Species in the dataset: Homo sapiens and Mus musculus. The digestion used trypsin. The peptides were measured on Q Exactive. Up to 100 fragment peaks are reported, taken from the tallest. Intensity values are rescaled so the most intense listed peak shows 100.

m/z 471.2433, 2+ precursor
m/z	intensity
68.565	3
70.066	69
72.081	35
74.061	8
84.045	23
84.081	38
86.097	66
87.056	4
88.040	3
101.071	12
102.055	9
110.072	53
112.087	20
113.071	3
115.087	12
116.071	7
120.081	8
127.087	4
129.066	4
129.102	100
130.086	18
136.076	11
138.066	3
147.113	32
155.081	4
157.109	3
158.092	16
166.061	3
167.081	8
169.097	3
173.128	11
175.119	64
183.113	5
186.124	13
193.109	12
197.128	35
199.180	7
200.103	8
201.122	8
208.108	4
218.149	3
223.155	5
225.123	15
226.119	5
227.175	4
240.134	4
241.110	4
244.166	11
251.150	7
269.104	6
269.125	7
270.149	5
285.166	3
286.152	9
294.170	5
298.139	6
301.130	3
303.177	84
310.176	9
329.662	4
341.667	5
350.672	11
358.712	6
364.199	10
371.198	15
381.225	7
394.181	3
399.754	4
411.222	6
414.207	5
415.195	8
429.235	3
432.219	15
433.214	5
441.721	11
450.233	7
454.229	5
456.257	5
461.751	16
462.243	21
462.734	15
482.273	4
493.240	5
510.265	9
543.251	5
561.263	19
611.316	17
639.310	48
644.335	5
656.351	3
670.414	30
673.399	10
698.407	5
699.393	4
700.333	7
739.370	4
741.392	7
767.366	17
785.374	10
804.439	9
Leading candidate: (-17.03)-QLREEQR (confident)
Precursor error: -0.6 ppm; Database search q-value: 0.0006
Fragment ions:
303.18	y2
86.10	Imm-L/I
175.12	y1
639.31	b5
197.13	a2
84.05	a1
462.24	prec-H2O 2+
112.09	Imm-R-NH3
561.26	y4
767.37	b6
611.32	a5
158.09	y1-NH3
225.12	b2
462.73	prec-NH3 2+
432.22	y3
101.07	Imm-Q
350.67	y5-NH3 2+
364.20	b3-NH3
510.27	b4
102.06	Imm-E
286.15	y2-NH3
415.20	y3-NH3
381.23	b3
700.33	y5-NH3
493.24	b4-NH3
414.21	y3-H2O
543.25	y4-H2O
482.27	a4
739.37	a6
285.17	y2-H2O
157.11	y1-H2O